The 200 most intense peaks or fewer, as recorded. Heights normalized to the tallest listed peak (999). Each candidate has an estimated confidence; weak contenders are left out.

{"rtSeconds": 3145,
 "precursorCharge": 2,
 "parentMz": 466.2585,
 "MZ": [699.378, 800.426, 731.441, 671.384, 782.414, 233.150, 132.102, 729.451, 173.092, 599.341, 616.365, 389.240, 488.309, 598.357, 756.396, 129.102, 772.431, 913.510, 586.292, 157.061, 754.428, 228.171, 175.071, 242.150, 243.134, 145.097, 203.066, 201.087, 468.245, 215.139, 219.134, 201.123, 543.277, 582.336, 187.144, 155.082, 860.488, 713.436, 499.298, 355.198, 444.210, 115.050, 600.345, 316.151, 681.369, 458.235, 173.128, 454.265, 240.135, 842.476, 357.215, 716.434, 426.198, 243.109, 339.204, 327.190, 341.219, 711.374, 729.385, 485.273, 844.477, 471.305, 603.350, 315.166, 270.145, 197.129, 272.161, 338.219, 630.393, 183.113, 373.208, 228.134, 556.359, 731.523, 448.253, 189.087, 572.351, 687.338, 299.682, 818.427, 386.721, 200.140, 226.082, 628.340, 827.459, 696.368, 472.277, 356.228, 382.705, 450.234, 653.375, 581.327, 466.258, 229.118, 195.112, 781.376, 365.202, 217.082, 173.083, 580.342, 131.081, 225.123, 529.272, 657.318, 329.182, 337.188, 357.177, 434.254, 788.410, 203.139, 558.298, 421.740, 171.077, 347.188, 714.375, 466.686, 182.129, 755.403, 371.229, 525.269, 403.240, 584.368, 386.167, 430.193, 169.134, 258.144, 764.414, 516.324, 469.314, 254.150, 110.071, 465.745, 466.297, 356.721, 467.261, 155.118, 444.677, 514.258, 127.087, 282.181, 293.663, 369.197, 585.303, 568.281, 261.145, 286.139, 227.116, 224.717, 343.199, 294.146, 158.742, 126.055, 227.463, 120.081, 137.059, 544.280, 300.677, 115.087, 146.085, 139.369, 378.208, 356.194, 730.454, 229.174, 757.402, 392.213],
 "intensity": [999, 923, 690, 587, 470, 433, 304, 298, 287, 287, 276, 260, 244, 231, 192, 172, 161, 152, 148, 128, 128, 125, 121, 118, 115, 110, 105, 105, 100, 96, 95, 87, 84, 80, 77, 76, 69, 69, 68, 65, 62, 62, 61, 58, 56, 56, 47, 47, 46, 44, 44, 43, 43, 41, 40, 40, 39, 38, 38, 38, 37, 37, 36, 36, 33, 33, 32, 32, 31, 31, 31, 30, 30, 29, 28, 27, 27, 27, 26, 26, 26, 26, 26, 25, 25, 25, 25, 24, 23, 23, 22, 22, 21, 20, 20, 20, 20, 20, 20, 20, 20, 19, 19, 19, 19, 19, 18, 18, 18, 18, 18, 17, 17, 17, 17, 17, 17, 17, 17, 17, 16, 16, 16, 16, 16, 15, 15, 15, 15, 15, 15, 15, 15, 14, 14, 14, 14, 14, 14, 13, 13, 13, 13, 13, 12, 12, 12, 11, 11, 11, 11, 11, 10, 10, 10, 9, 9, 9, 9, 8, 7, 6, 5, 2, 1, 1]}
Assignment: SDIQVKEL, 99%
Mods: none
Molecular formula: C40H70N10O15
Theoretical neutral mass: 930.5022 Da
Precursor error: +0.3 ppm
Share of listed intensity explained: 28%
Bonds covered: 7 of 7
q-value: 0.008
Measured neutral mass: 930.502 Da
Residues whose order the peaks leave open: none
Fragment assignments: 132.102 is y1, 175.071 is a2, 200.140 is QV-CO internal, 201.123 is DI-CO internal, 203.066 is b2, 228.134 is QV internal, 228.171 is VK internal, 229.118 is DI internal, 229.174 is VK internal 13C, 240.135 is KE-H2O internal, 242.150 is IQ internal, 243.134 is y2-H2O, 258.144 is KE internal, 261.145 is y2, 299.682 is y5-H2O++, 316.151 is b3, 339.204 is VKE-H2O internal, 341.219 is IQV internal, 356.228 is QVK internal, 357.177 is DIQ internal, 357.215 is VKE internal, 371.229 is y3-H2O, 389.240 is y3, 426.198 is b4-H2O, 444.210 is b4, 466.258 is parent++, 469.314 is IQVK internal, 485.273 is QVKE internal, 488.309 is y4, 525.269 is b5-H2O, 543.277 is b5, 544.280 is b5 13C, 598.357 is y5-H2O, 599.341 is y5-NH3, 600.345 is y5-NH3 13C, 616.365 is y5, 729.451 is y6, 730.454 is y6 13C, 827.459 is y7-NH3, 844.477 is y7

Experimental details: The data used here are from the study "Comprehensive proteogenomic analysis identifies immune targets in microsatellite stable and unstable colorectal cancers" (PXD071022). Organism(s): Homo sapiens. Experimental condition: material: primary tumor tissue (large intestine); clinical group: colorectal adenocarcinoma; extract: HLA class I peptides (W6/32 immunoprecipitation). Note that the peptides were measured with no protease digestion. Spectrometer: Orbitrap Ascend.